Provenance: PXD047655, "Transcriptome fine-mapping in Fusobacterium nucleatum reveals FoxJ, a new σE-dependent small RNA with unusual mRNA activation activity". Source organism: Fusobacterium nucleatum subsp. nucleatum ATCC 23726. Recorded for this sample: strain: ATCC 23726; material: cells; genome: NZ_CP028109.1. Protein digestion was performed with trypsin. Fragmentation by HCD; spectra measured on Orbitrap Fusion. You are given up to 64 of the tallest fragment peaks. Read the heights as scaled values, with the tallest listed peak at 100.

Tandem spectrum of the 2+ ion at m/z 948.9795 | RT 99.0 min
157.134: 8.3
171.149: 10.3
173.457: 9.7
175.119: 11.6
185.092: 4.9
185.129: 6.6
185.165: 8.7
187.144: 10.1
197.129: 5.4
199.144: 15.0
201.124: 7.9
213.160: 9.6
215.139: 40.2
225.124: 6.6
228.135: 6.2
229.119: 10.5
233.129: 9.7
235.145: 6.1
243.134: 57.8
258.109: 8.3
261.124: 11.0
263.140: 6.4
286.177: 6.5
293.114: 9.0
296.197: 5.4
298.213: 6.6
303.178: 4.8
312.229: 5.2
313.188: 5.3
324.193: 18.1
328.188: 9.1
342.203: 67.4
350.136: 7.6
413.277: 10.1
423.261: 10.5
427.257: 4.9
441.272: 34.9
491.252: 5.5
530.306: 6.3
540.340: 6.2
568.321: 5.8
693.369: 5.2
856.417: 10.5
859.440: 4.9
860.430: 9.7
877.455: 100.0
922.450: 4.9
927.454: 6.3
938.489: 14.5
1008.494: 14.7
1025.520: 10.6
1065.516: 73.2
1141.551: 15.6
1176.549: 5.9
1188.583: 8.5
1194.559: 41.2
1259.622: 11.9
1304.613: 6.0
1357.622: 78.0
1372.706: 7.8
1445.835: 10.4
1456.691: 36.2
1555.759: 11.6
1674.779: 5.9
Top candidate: EIVVVYEGMPSYGGLAGR
Match probability: 0.50
Competing matches: ELVVVYEGMPSYGGLAGR, 0.50
Fragment ions (first sequence): internal VV-28 171.149; y(1) 175.119; internal PS 185.092; internal IV-28 185.165; internal VV 199.144; internal IV 213.160; a(2) 215.139; b(2)-18 225.124; internal GGL 228.135; internal VY-28 235.145; b(2) 243.134; internal VY 263.140; internal YE 293.114; internal VVV 298.213; y(3) 303.178; internal IVV 312.229; b(3)-18 324.193; b(3) 342.203; internal YEG 350.136; a(4) 413.277; b(4)-18 423.261; b(4) 441.272; internal VVYE 491.252; y(6) 530.306; b(5) 540.340; y(7) 693.369; y(9)-18 859.440; y(9)-17 860.430; y(9) 877.455; y(10) 1008.494; y(11) 1065.516; y(12)-18 1176.549; y(12) 1194.559; y(13) 1357.622; y(14) 1456.691; y(15) 1555.759
Likely also present: AIQEAESYNGPSIIIAYSPC[Carbamidomethyl]INHGIK (3+), giving b(2) 185.129; b(3) 313.188; y(5) 568.321; y(8) 938.489; y(9) 1025.520; y(10) 1188.583; y(11) 1259.622; y(12) 1372.706